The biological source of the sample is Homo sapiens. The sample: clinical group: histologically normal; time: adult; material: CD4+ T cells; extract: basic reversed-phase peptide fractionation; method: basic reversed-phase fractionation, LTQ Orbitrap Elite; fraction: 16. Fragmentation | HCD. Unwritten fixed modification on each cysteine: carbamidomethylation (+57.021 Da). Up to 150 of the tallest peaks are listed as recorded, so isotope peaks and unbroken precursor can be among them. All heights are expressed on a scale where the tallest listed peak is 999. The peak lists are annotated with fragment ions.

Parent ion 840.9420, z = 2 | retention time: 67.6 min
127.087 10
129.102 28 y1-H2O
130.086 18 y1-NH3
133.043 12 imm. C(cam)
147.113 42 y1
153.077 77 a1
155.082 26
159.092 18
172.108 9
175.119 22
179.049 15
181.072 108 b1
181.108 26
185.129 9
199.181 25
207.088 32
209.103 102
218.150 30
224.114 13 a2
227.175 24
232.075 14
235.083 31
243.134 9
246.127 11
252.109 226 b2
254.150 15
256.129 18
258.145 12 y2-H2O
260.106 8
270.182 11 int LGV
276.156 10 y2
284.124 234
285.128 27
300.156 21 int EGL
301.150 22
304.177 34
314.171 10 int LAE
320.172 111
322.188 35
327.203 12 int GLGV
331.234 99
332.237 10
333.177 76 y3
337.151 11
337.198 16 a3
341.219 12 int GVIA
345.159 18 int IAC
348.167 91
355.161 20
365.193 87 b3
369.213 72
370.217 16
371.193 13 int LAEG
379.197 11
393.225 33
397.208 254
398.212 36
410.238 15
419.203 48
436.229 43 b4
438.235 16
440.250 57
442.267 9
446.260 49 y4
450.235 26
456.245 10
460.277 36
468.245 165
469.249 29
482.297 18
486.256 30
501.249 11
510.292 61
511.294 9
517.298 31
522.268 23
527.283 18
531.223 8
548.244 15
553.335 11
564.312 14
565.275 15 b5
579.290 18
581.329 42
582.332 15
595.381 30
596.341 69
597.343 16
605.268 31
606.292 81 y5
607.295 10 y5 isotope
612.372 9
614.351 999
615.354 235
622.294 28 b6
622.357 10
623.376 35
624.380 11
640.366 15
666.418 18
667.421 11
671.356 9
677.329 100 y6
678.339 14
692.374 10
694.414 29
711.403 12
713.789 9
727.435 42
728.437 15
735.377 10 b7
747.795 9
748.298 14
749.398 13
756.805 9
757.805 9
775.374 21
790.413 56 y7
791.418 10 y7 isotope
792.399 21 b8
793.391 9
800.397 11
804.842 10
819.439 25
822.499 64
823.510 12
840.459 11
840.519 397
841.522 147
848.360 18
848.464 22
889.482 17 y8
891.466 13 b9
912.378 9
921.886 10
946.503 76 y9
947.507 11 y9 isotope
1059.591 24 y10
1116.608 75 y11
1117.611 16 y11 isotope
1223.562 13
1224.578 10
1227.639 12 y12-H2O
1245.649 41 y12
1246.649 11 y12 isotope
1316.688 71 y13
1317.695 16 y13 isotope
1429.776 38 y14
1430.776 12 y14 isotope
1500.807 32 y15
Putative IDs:
#1 (carb)-HALAEGLGVIACIGEK: 0.99
Chemical formula: C72H121N21O23S
Calculated monoisotopic mass: 1679.8665 Da
Intensity explained: 26%
Cleavages seen: 15 of 15
Protein: Triosephosphate isomerase (TPI1, P60174)
Residues: 116-131
Taxon: Homo sapiens
Observed mass: 1679.869 Da
Residues the ladder does not order: none